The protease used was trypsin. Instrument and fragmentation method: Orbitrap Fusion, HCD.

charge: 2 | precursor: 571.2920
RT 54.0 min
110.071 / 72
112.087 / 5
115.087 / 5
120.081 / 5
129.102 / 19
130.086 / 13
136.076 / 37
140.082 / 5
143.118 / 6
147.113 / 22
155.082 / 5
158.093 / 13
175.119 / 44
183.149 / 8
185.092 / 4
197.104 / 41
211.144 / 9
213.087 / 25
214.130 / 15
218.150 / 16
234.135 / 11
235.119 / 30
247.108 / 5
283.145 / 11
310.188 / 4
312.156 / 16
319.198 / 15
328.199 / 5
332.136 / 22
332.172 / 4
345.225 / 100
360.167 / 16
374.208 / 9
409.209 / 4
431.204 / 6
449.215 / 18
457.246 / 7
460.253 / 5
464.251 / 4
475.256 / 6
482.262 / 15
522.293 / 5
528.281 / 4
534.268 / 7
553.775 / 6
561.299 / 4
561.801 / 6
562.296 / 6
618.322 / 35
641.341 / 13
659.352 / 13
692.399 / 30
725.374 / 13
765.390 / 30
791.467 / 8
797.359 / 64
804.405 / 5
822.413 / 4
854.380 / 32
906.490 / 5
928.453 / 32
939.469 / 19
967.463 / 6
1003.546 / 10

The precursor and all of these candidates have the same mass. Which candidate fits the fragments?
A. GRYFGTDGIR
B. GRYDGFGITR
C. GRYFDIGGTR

Candidate A, GRYFGTDGIR. Matched fragment ions of the b and y series: 11 for A, 5 for B and 6 for C.

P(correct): 99%
Fragment ions: y1 +R 175.119, y3 +GI 345.225, y4 +D 460.253, y5 +T 561.299, y6 +G 618.322, y7 +F 765.390, y8 +Y 928.453, b2 +GR 214.130, b7 797.359, b8 +G 854.380, b9 +I 967.463, y1-17 158.093, y3-17 328.199, y9-17(2+) 534.268, b2-17 197.104, b3-17 360.167, a9 939.469, Imm-R-17 112.087, Imm-F 120.081, Imm-Y 136.076
Looks chimeric with: HPDVPIYTAK (2+), giving y1 147.113, y2 218.150, b2 235.119, y3 319.198, b4 449.215, y4 482.262, b6 659.352, y6 692.399, y7 791.467, b7 822.413, y8 906.490, y9 1003.546